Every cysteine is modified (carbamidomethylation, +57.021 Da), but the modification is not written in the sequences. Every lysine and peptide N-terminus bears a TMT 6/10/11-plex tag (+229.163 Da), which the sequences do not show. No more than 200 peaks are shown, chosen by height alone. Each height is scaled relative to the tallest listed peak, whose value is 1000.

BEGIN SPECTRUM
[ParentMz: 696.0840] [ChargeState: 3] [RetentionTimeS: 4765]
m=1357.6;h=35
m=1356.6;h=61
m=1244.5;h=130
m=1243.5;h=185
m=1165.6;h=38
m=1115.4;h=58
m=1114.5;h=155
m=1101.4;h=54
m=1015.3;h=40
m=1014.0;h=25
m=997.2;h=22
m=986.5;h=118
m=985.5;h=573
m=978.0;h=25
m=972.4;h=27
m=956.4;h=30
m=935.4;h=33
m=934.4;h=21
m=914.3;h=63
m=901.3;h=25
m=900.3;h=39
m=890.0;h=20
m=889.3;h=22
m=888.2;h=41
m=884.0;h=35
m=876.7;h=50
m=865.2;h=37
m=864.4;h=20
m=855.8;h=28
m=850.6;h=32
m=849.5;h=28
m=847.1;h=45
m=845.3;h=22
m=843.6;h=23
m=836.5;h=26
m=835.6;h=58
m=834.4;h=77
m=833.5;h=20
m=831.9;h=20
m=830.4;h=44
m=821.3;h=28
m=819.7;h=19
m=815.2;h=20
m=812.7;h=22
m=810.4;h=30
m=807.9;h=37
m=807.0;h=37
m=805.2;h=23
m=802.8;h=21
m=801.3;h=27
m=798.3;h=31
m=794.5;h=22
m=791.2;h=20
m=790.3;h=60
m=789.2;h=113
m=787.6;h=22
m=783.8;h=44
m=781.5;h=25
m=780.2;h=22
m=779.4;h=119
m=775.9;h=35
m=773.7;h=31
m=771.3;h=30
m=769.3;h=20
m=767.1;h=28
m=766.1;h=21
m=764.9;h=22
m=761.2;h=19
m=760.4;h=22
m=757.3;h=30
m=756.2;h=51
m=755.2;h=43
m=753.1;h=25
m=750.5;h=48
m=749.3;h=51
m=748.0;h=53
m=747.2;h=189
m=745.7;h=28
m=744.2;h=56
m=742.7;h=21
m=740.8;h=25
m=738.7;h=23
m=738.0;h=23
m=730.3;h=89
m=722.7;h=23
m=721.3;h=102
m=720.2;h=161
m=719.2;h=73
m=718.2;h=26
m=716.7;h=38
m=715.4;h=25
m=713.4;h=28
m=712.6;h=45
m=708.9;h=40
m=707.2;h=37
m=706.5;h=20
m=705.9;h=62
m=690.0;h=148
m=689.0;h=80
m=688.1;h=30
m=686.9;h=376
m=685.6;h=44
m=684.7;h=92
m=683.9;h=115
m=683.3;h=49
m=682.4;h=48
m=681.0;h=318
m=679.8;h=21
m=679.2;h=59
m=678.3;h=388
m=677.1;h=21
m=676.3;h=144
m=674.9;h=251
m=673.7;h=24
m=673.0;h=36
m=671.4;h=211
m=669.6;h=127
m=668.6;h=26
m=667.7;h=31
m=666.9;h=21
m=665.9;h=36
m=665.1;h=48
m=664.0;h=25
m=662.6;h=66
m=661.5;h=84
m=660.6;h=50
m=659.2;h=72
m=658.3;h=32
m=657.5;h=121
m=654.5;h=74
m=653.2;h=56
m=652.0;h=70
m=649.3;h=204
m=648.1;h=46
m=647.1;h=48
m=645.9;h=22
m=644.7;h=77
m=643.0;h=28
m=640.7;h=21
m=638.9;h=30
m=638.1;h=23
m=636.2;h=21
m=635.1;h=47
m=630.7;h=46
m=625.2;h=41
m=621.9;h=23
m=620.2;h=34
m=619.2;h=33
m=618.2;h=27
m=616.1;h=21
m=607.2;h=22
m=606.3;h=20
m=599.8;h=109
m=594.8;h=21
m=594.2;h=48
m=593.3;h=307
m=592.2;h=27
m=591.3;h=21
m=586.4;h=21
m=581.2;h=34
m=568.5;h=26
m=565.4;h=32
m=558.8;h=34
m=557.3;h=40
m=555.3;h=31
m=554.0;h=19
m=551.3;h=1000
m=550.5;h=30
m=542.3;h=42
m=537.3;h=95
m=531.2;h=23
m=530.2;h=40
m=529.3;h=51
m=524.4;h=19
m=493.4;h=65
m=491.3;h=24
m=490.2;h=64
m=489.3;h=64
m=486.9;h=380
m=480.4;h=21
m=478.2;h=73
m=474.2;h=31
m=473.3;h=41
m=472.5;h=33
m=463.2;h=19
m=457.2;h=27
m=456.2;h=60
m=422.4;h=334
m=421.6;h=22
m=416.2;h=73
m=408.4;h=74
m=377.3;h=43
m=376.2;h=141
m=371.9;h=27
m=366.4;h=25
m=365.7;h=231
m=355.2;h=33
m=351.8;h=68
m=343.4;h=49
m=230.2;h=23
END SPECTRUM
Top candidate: ILHHLEEPVIFIGALR (99%)
Mods: only the fixed ones; Calculated monoisotopic mass: 2085.2302 Da; Precursor mass error: -0.0 ppm; Share of listed intensity explained: 36%; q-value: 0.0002; Species: Mus musculus
Annotated peaks:
- 365.7: b4^2
- 416.2: y4
- 422.4: b5^2
- 456.2: b2
- 486.9: b6^2
- 529.3: y5
- 551.3: b7^2
- 593.3: b3
- 594.2: b3 M+1
- 599.8: b8^2
- 649.3: b9^2
- 676.3: y6
- 677.1: y6 M+1
- 690.0: precursor-H2O^3
- 730.3: b4
- 747.2: y13^2
- 779.4: b11^2
- 985.5: y9
- 986.5: y9 M+1
- 1114.5: y10
- 1115.4: y10 M+1
- 1243.5: y11
- 1244.5: y11 M+1

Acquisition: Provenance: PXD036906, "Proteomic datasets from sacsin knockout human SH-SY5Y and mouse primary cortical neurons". The sample was prepared from Mus musculus. Digestion was done with trypsin. The experiment used CID for fragmentation. Fragment m/z values are accurate only to about 0.5.